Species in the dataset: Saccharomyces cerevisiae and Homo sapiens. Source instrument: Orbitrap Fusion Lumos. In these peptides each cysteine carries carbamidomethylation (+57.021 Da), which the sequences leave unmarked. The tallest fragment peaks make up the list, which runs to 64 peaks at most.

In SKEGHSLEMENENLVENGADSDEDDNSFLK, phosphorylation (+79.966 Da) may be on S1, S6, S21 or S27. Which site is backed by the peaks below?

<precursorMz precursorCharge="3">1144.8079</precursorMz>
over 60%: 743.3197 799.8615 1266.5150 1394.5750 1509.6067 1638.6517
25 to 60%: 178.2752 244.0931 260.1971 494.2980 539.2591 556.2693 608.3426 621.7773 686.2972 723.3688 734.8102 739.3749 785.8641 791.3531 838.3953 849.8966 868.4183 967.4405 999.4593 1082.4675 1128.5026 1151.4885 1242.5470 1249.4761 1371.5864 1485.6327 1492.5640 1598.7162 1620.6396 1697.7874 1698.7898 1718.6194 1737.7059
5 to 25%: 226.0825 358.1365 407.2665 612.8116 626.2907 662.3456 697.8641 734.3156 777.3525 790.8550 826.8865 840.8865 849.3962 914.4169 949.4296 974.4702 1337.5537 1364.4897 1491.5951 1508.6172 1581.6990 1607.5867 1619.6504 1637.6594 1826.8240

Localization to S21 is in line with y5 at 608.3426, y6 at 723.3688 and y7 at 838.3953; localization to S27 is not. The evidence from b13(2+) at 743.3197, b14(2+) at 799.8615 and b10 at 1128.5026 fits S21 and not S6. b13(2+) at 743.3197, b14(2+) at 799.8615 and b10 at 1128.5026 can be explained by S21 but not by S1. The modification resides on S21; written in full, SKEGHSLEMENENLVENGADS[Phospho]DEDDNSFLK.

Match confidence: 0.99
Ion assignments:
internal EN-H2O	226.08
internal EN	244.09
y2	260.20
internal NEN	358.14
y3	407.27
y4	494.30
b5	539.26
y5	608.34
b11(2+)	621.78
b6	626.29
b12(2+)	686.30
y6	723.37
b13-H2O(2+)	734.32
b13-NH3(2+)	734.81
b7	739.37
b13(2+)	743.32
b14-H2O(2+)	790.86
b14-NH3(2+)	791.35
b14(2+)	799.86
y7	838.40
b15-NH3(2+)	840.89
b15(2+)	849.40
b15(2+)+i	849.90
b8	868.42
y8-H2O	949.43
y8	967.44
b9	999.46
y9	1082.47
b10	1128.50
y10-H3PO4	1151.49
b11	1242.55
y10	1249.48
y11-H3PO4	1266.52
y12-H3PO4	1337.55
y11	1364.49
b12	1371.59
y13-H3PO4	1394.58
b13	1485.63
y13	1492.56
y14-H3PO4	1508.62
b14-NH3	1581.70
b14	1598.72
y15-H3PO4	1637.66
b15	1697.79
b15+i	1698.79
y15-NH3	1718.62
b16	1826.82